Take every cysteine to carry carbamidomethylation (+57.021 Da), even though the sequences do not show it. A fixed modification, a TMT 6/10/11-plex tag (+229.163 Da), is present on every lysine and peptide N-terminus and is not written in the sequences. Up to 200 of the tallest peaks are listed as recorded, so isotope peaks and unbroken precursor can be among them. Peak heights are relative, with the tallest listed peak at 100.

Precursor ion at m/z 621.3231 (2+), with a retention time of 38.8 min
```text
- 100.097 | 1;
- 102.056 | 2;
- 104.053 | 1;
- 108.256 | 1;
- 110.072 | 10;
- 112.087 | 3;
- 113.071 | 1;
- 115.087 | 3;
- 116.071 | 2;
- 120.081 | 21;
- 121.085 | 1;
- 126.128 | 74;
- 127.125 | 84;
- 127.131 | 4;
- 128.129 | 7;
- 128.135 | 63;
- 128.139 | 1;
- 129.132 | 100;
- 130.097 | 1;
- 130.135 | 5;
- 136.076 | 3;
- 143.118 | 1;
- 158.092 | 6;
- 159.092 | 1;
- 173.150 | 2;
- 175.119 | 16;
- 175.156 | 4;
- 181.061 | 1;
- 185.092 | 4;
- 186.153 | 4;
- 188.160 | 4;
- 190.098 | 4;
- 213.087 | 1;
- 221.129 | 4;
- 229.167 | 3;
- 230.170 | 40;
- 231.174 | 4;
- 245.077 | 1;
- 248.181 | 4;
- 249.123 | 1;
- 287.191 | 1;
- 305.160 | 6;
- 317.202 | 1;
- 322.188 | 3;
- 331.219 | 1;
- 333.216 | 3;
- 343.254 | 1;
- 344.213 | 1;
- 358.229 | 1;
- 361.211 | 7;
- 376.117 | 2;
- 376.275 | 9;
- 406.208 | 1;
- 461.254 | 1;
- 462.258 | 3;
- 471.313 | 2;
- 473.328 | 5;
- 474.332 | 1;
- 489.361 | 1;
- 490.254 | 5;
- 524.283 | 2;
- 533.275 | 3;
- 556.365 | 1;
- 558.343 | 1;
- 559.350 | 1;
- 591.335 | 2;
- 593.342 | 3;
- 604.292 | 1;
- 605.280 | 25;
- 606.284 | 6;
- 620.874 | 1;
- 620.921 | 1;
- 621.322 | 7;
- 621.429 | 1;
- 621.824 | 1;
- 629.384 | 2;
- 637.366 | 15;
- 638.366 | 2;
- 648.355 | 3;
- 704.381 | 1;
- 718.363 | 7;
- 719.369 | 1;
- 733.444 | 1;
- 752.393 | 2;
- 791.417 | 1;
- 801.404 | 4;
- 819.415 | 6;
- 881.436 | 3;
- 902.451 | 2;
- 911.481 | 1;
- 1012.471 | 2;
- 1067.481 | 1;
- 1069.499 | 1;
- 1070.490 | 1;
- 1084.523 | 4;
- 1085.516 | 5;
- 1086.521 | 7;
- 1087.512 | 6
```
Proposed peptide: MEDLTTFR
Confidence in the match: confident
Formula: C51[13C]4H89N12[15N]O17S
Monoisotopic mass: 1240.6325 Da
Bond coverage: 7 of 7
Organism: Danio rerio
Marked peaks:
m/z 102.056: immonium E
m/z 104.053: immonium M
m/z 112.087: immonium R-NH3
m/z 120.081: immonium F
m/z 121.085: immonium F 13C
m/z 126.128: tag reporter
m/z 127.125: tag reporter
m/z 127.131: tag reporter
m/z 128.129: tag reporter
m/z 128.135: tag reporter
m/z 128.139: tag reporter
m/z 129.132: tag reporter
m/z 130.135: tag reporter
m/z 158.092: y1-NH3
m/z 175.119: y1
m/z 221.129: internal-TF-CO
m/z 230.170: intact tag
m/z 231.174: intact tag 13C
m/z 245.077: internal-ED
m/z 249.123: internal-TF
m/z 305.160: y2-NH3
m/z 322.188: y2
m/z 333.216: a1
m/z 361.211: b1
m/z 406.208: y3-NH3
m/z 462.258: a2
m/z 490.254: b2
m/z 524.283: y4
m/z 605.280: b3
m/z 606.284: b3 13C
m/z 621.322: prec++
m/z 621.824: prec++ 13C
m/z 637.366: y5
m/z 638.366: y5 13C
m/z 718.363: b4
m/z 719.369: b4 13C
m/z 752.393: y6
m/z 791.417: a5
m/z 801.404: b5-H2O
m/z 819.415: b5
m/z 881.436: y7
m/z 902.451: b6-H2O

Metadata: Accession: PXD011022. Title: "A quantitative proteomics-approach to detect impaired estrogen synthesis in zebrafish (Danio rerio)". This one is from Danio rerio. The sample: material: testis; time: 21 days exposure. For digestion, trypsin was used. Measured on Q Exactive.